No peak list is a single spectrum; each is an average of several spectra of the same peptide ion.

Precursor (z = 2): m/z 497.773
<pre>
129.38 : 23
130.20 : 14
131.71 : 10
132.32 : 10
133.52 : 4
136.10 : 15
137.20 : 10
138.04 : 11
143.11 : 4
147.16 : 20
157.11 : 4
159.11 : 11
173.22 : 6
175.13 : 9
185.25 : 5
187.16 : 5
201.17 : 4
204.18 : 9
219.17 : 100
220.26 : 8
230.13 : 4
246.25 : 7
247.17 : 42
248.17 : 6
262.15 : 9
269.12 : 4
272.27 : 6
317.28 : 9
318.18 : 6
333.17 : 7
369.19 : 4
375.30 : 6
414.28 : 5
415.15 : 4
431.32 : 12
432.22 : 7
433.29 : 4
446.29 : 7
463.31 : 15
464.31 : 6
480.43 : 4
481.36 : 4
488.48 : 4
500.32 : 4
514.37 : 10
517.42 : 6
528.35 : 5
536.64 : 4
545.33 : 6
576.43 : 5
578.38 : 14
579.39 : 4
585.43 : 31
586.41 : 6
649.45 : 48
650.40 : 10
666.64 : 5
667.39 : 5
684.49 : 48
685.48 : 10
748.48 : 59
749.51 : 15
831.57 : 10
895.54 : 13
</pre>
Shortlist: {"VFVAM[+15.9949]NLGK": "confident"}
Mods: oxidation on M5 | Monoisotopic mass: 993.5317 Da | Matched intensity: 47% | Bond coverage: 8 of 8 | Order not shown by the fragments: none
Annotation: 147.16 = y1 | 187.16 = y2-NH3 | 204.18 = y2 | 219.17 = a2 | 247.17 = b2 | 317.28 = y3 | 414.28 = y4-NH3 | 431.32 = y4 | 578.38 = y5 | 579.39 = y5 isotope | 649.45 = y6 | 650.40 = y6 isotope | 748.48 = y7 | 749.51 = y7 isotope | 895.54 = y8

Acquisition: The sample comes from Zea mays. Fragmentation was carried out by HCD. MS2 resolution: low (0.5 m/z tolerance).